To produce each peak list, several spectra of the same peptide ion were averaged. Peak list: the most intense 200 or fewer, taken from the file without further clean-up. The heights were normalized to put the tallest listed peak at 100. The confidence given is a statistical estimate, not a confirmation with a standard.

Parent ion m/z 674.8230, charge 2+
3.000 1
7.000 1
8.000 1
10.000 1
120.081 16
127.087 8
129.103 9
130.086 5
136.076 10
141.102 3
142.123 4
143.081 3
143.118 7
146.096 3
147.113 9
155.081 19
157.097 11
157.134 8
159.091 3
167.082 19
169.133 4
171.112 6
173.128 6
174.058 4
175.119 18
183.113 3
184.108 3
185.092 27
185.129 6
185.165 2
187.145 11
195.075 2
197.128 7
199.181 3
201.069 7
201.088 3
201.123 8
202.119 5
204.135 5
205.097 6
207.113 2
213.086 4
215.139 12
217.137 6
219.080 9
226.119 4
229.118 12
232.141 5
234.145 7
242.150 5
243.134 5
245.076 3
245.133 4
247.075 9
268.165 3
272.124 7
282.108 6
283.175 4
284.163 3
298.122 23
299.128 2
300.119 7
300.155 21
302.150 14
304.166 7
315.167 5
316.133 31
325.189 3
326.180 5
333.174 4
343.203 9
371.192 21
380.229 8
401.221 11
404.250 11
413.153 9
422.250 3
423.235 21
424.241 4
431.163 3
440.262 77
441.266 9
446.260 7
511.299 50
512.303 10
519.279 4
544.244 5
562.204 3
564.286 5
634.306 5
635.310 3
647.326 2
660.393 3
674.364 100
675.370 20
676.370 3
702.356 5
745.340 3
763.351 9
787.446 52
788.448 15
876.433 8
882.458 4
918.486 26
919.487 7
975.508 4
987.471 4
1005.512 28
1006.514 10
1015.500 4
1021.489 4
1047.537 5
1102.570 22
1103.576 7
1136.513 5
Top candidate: MDPSMLYAPPAR
Match confidence: 0.99
Alternative assignments: none found
Calculated monoisotopic mass: 1347.6315 Da | Intensity explained: 46% | Bonds covered: 7 of 11
Assigned peaks: 136.076 = immonium Y, 157.097 = internal-PS-CO, 167.082 = internal-PS-H2O, 175.119 = y1+, 185.092 = internal-PS, 213.086 = internal-DP, 217.137 = internal-ML-CO, 219.080 = a2+, 245.133 = internal-ML, 247.075 = b2+, 282.108 = internal-DPS-H2O, 300.119 = internal-DPS, 316.133 = a3+, 326.180 = y3-NH3+, 413.153 = b4-H2O+, 422.250 = y4-H2O+, 423.235 = y4-NH3+, 424.241 = y4-NH3+ iso1, 431.163 = b4+, 440.262 = y4+, 441.266 = y4+ iso1, 511.299 = y5+, 512.303 = y5+ iso1, 562.204 = b5+, 787.446 = y7+, 788.448 = y7+ iso1, 918.486 = y8+, 919.487 = y8+ iso1, 1005.512 = y9+, 1006.514 = y9+ iso1, 1102.570 = y10+, 1103.576 = y10+ iso1

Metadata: Sample: Escherichia coli. Fragmentation = HCD.